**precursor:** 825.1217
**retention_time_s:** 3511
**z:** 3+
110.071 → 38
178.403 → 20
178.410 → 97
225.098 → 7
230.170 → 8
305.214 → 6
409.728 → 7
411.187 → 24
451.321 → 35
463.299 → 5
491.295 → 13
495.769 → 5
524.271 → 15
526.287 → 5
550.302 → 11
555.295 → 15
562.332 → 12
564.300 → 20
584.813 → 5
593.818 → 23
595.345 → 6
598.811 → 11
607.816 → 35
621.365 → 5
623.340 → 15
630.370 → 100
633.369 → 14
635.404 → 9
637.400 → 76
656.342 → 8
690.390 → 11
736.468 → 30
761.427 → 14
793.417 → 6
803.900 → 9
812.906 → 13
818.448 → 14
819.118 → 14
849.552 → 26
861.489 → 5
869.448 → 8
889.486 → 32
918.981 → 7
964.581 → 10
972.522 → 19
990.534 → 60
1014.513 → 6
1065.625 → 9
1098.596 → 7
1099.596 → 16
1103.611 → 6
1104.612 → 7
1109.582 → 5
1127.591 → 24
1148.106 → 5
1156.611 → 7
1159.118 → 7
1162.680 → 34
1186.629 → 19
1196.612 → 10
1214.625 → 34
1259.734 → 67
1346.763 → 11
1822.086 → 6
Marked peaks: 110.071 = imm H, 225.098 = int HS, 305.214 = tag ion, 411.187 = int PPTD, 451.321 = y_1, 463.299 = a_1, 491.295 = b_1, 524.271 = int PPTDL, 526.287 = int PTDLV, 555.295 = b_9-H2O^2, 562.332 = b_2, 564.300 = b_9^2, 598.811 = b_10-H2O^2, 607.816 = b_10^2, 621.365 = y_8-H2O^2, 623.340 = int PPTDLV, 630.370 = y_8^2, 633.369 = b_3, 637.400 = y_2, 656.342 = b_11^2, 690.390 = b_4, 736.468 = y_3, 761.427 = b_5, 803.900 = b_14-H2O^2, 812.906 = b_14^2, 818.448 = b_6, 819.118 = precursor-H2O^3, 849.552 = y_4, 861.489 = a_7, 869.448 = b_15^2, 889.486 = b_7, 918.981 = b_16^2, 964.581 = y_5, 972.522 = b_8-H2O, 990.534 = b_8, 1065.625 = y_6, 1099.596 = a_9, 1109.582 = b_9-H2O, 1127.591 = b_9, 1162.680 = y_7, 1186.629 = a_10, 1196.612 = b_10-H2O, 1214.625 = b_10, 1259.734 = y_8, 1346.763 = y_9
Putative peptide: [+304.2071]-WAAGAGATHSPPTDLVWK[+304.2071]
How sure: 99%
Formula: C102[13C]14H175N25[15N]4O30 | Theoretical neutral mass: 2472.3411 Da | Bonds covered: 17 of 17 | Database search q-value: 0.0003 | Organism: Homo sapiens | Order not fixed by the main ion series: none

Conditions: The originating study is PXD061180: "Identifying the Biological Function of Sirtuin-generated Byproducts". The specimen is from Homo sapiens. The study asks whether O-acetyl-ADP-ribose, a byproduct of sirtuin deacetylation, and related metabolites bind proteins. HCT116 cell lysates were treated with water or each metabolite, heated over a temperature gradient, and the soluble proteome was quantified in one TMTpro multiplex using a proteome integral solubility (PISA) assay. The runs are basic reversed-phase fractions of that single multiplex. Experimental condition: strain: HCT116; material: cell lysate; extract: soluble fraction after 48-58 °C heat gradient; multiplexed treatments: water control, O-acetyl-ADP-ribose, ADP-ribose, nicotinamide, NAD, AMP (1 mM each). The sample was digested using trypsin. Data were collected with HCD fragmentation on Orbitrap Fusion Lumos.